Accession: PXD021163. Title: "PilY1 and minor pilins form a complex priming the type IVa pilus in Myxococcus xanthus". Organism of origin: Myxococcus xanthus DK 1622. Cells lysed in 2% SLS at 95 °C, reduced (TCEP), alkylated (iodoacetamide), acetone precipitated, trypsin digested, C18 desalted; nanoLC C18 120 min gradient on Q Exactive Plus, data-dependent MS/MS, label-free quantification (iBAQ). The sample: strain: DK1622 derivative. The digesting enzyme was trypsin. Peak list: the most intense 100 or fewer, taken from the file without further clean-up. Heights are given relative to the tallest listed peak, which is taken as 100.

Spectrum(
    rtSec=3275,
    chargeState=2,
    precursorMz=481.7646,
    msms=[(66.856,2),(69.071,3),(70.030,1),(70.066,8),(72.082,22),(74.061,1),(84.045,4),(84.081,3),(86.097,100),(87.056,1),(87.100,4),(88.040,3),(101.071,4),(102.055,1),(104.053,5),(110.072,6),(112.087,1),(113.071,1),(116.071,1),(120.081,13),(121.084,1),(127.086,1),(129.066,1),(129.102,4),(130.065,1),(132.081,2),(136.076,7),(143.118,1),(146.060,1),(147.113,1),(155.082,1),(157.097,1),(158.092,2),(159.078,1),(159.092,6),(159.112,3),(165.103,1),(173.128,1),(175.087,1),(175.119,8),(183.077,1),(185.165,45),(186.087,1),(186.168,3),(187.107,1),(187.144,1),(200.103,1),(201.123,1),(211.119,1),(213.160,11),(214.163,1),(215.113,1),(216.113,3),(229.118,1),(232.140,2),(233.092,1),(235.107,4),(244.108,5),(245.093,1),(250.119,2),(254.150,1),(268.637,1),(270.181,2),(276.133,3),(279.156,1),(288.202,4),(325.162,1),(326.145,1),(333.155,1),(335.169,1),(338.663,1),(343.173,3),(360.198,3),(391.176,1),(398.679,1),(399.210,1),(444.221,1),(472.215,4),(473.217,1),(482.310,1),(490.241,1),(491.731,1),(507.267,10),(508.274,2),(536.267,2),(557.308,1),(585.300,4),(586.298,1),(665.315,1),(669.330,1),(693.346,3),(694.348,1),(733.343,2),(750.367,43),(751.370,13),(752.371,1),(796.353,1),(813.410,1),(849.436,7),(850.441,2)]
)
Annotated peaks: immonium V = 72.082; immonium Q-NH3 = 84.045; immonium L/I = 86.097; immonium L/I M+1 = 87.100; immonium Q = 101.071; immonium R-NH3 = 112.087; immonium F = 120.081; immonium F M+1 = 121.084; internal VG-CO = 129.102; internal VG = 157.097; y1-NH3 = 158.092; immonium W = 159.092; y1 = 175.119; a2 = 185.165; internal QG = 186.087; a2 M+1 = 186.168; b2 = 213.160; b2 M+1 = 214.163; y2-NH3 = 215.113; internal GW-CO = 216.113; y2 = 232.140; internal GW = 244.108; b3 = 270.181; internal FQ = 276.133; internal FQG = 333.155; y5-NH3++ = 338.663; y3-NH3 = 343.173; y3 = 360.198; internal GWF = 391.176; y4-NH3 = 490.241; y4 = 507.267; y4 M+1 = 508.274; y5 = 693.346; y5 M+1 = 694.348; y6-NH3 = 733.343; y6 = 750.367; y6 M+1 = 751.370; y6 M+2 = 752.371; y7 = 849.436; y7 M+1 = 850.441
Top hit: IVGWFQGR, 99%
PTMs: none
Elemental formula: C46H67N13O10
Theoretical neutral mass: 961.5134 Da
Error: +1.3 ppm
Cleavages seen: 7 of 7
From protein: Carbamoyltransferase family protein (MXAN_1288, Q1DCS8)
Measured neutral mass: 961.515 Da
Stretches of unproven order: none